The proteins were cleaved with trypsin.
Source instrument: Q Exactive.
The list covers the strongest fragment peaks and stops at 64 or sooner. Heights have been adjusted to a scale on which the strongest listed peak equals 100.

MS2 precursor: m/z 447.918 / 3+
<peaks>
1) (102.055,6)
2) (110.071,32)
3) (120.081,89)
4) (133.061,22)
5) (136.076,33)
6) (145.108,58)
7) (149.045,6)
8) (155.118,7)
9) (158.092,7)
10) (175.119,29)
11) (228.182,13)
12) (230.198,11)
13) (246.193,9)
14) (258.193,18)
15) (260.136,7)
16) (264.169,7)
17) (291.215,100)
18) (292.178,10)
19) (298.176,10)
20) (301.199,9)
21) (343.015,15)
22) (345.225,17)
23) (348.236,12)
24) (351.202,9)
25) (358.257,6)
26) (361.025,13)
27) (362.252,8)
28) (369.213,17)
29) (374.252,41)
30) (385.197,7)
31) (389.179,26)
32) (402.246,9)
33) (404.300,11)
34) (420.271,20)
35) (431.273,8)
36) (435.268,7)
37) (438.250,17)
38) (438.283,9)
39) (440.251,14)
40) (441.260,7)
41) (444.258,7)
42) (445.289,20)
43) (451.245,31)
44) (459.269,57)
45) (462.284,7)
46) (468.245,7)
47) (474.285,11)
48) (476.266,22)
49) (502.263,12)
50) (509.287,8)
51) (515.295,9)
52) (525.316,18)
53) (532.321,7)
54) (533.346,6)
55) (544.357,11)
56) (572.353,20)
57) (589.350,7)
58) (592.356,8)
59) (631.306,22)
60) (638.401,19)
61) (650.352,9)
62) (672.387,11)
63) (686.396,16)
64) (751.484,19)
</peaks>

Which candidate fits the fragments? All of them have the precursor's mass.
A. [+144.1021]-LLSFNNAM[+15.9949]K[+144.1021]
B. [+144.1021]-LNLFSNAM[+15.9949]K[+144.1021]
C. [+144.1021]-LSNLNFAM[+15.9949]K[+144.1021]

C, i.e. [+144.1021]-LSNLNFAM[+15.9949]K[+144.1021]. Matched ions (b and y): 4 for A, 4 for B and 8 for C.

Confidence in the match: 99%
Fragment ions: y1 (291.215), immonium F (120.081), whole tag (145.108), b3 (459.269), y2-CH4SO (374.252), y3-CH4SO (445.289), b4 (572.353), b1 (258.193), y2 (438.250), b2 (345.225), b5 (686.396), a4 (544.357), a1 (230.198), y3 (509.287), y4-CH4SO (592.356), a3 (431.273), b3-H2O (441.260)